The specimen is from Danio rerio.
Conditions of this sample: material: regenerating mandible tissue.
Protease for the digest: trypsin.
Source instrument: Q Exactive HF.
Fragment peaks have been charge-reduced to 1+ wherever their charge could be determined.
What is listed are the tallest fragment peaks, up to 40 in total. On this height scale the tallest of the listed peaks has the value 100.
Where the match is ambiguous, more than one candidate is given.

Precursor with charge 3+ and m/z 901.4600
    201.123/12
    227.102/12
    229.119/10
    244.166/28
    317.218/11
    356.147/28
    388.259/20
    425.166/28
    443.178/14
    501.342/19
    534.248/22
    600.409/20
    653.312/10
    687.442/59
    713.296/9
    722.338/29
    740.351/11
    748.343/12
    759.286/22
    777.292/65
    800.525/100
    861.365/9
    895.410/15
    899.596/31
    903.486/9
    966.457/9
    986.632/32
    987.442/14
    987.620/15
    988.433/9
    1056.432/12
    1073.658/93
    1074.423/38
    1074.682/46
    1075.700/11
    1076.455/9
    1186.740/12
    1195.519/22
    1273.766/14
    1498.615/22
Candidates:
1. TDM[Oxidation]GGPMAPLSPEESISSVLSVIAGLK, probability 55%
2. TDMGGPM[Oxidation]APLSPEESISSVLSVIAGLK, probability 45%
The doubt is over which residue is modified.
Species: Danio rerio
Peaks accounted for for the first candidate: 317.218 (y3); 388.259 (y4); 501.342 (y5); 600.409 (y6); 687.442 (y7); 800.525 (y8); 899.596 (y9); 986.632 (y10); 1073.658 (y11); 1186.740 (y12); 1273.766 (y13); 777.292 (b8); 987.442 (b10); 713.296 (b8-CH4SO); 759.286 (b8-H2O); 1498.615 (b15-H2O); 201.123 (int. LS); 227.102 (int. PE); 356.147 (int. PEE); 443.178 (int. SPEE); 653.312 (int. PLSPEE)